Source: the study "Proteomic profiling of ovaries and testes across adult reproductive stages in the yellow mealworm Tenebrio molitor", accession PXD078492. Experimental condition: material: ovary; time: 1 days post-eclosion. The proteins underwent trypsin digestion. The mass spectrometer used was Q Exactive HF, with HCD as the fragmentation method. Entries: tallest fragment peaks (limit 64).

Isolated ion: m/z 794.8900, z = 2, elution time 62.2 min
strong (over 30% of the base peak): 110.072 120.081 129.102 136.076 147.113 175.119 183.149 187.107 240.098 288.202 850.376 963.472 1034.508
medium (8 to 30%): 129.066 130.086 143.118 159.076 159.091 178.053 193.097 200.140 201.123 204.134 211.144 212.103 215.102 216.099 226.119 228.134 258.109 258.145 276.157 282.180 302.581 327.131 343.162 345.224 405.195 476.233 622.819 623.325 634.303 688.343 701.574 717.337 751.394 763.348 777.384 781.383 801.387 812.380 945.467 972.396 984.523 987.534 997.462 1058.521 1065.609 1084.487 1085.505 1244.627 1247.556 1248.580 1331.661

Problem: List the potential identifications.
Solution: {"EQSPIALSESAAEEK": "near certain"}

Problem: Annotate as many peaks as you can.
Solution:
y1 +K 147.113
y2 +E 276.157
y3 +E 405.195
y4 +A 476.233
y6 +SA 634.303
y7 +E 763.348
y8 +S 850.376
y9 +L 963.472
y10 +A 1034.508
y12 +PI 1244.627
y12(2+) 622.819
y13 +S 1331.661
b2 +EQ 258.109
y1-H2O 129.102
y1-NH3 130.086
y2-H2O 258.145
y9-H2O 945.467
b2-H2O 240.098
b3-H2O 327.131
int. PIA 282.180
y12(2+) iso1 623.325

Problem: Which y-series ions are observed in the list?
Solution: y1, y2, y3, y4, y6, y7, y8, y9, y10, y12 and y13.

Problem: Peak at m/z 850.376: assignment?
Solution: Assignment for m/z 850.376: y8, i.e. the last 8 residues (SESAAEEK), charge 1+.

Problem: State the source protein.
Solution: Lysine-specific demethylase 6A (GEV33_000182, A0A8J6LKR6), residues 1569 to 1583.